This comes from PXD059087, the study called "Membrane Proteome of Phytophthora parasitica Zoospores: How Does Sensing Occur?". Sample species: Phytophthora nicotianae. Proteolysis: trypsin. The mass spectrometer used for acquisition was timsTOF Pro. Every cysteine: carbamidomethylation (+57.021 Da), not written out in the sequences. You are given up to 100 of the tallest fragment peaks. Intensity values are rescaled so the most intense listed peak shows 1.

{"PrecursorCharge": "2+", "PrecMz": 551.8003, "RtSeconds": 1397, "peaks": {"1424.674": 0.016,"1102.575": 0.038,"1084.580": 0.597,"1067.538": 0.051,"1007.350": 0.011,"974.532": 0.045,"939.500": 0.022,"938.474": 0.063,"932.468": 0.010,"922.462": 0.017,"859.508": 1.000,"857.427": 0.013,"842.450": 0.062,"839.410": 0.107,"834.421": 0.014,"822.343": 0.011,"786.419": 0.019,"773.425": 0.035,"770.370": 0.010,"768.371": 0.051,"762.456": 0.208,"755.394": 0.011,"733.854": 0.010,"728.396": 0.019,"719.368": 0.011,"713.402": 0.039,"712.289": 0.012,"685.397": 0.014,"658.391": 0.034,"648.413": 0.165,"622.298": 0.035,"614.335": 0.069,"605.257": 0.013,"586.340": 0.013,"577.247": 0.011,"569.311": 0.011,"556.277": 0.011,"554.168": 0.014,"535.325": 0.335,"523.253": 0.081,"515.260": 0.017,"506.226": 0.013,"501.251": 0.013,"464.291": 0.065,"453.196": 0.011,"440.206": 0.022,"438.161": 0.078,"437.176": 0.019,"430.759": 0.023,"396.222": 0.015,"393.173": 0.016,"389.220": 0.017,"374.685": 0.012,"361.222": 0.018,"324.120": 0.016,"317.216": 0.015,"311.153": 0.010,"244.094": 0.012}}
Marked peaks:
y3	317.216
y4	464.291
y5	535.325
y6	648.413
y7	762.456
y8	859.508
y9	974.532
b2	244.094
b8	857.427
b3-NH3	324.120
b4-H2O	437.176
b4-NH3	438.161
b6-NH3	622.298
b7-H2O	768.371
b8-H2O	839.410
b9-H2O	938.474
int(AFAV)	389.220
int(PNIAFA)	614.335
Leading candidate: QDPNIAFAVK
ID confidence: secure
Modified residues: none
Calculated monoisotopic mass: 1101.5819 Da
Neutral mass: 1101.586 Da
Stretches of unproven order: V9-K10